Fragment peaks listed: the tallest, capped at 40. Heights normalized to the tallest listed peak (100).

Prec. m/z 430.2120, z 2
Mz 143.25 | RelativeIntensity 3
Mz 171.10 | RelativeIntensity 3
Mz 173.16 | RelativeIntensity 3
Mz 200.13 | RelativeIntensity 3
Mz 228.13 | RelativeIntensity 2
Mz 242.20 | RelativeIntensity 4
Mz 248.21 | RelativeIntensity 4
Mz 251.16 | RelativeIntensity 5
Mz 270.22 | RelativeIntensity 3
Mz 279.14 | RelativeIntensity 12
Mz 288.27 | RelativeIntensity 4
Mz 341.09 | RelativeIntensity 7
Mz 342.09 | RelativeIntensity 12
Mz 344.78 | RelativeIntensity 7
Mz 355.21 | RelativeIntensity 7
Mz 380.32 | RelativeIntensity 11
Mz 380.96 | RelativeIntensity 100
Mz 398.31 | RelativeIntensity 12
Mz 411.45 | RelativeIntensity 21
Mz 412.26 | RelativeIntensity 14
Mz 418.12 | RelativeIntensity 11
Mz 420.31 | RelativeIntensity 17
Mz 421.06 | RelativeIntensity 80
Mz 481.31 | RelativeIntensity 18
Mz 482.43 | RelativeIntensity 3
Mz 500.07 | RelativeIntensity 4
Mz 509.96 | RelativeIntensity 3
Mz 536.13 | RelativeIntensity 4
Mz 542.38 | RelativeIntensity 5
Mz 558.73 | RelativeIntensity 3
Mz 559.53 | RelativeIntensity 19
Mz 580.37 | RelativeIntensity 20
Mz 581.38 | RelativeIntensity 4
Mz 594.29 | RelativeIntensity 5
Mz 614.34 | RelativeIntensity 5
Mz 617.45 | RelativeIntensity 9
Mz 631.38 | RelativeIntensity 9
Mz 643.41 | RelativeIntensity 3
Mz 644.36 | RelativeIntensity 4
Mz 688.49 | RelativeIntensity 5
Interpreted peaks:
ion	m/z
y2 +PK[+4.0251]	248.21
y3 +Y	411.45
y4 +M	542.38
y5 +T	643.41
b5-H2O	594.29
precursor-H2O(2+)	421.06
Assignment: ESTMYPK[+4.0251]
Reliability: 0.75
Could also be: other [0.25]

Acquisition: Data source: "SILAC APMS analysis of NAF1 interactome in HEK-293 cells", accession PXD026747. Source organism: Homo sapiens. Sample details: strain: Flp-In T-REx 293; material: cells; time: 3 h induction. Protease for the digest: trypsin. Instrument for these spectra: LTQ Orbitrap Elite. Fragments were measured at unit resolution, so match them within 0.5 m/z.